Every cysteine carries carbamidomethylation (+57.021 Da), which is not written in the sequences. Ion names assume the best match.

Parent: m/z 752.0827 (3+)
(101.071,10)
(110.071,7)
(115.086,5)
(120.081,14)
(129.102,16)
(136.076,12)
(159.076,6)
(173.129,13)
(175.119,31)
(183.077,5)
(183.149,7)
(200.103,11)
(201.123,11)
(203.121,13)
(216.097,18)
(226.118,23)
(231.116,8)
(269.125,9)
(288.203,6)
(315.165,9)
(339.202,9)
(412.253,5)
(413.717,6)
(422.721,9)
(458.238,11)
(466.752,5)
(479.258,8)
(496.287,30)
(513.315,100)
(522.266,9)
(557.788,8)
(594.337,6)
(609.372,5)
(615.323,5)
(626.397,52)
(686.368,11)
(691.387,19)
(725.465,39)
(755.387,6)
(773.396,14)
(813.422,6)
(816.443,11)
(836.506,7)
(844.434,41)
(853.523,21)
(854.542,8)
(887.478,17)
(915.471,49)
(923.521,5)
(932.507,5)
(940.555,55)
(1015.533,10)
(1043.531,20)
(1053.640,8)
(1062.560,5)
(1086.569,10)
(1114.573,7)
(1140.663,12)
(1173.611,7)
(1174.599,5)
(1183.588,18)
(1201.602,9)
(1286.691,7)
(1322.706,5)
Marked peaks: y1 = 175.12 | y2 = 288.20 | y4 = 513.32 | y5 = 626.40 | y6 = 725.47 | y7 = 853.52 | y8 = 940.56 | y9 = 1053.64 | y10 = 1140.66 | b2 = 231.12 | b5 = 615.32 | b6 = 686.37 | b7 = 773.40 | b8 = 844.43 | b8^2 = 422.72 | b9 = 915.47 | b9^2 = 458.24 | b10 = 1043.53 | b10^2 = 522.27 | b11 = 1114.57 | b11^2 = 557.79 | b12 = 1201.60 | y4-NH3 = 496.29 | y5-NH3 = 609.37 | y7-NH3 = 836.51 | b7-H2O = 755.39 | b8-H2O^2 = 413.72 | b12-H2O = 1183.59 | a2 = 203.12 | a8 = 816.44 | a9 = 887.48 | a10 = 1015.53 | a11 = 1086.57 | a12 = 1173.61 | AS internal = 159.08 | SL-CO internal = 173.13 | AQ internal = 200.10 | SL internal = 201.12 | SQ internal = 216.10 | PQ internal = 226.12 | SQV internal = 315.17 | LPQ internal = 339.20 | Imm-Q = 101.07
Putative peptide: MVVREASAAQASLSQVLPQLR
Conf.: 99%
Mods: none
Molecular formula: C96H168N30O30S
Monoisotopic mass: 2253.2263 Da
Precursor error: -0.0 ppm
Order not fixed by the main ion series: M1-V2, V3-E5, P18-Q19

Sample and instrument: Sample details: run type: standard. The experiment used HCD for fragmentation. Sample: chemically synthesised peptides.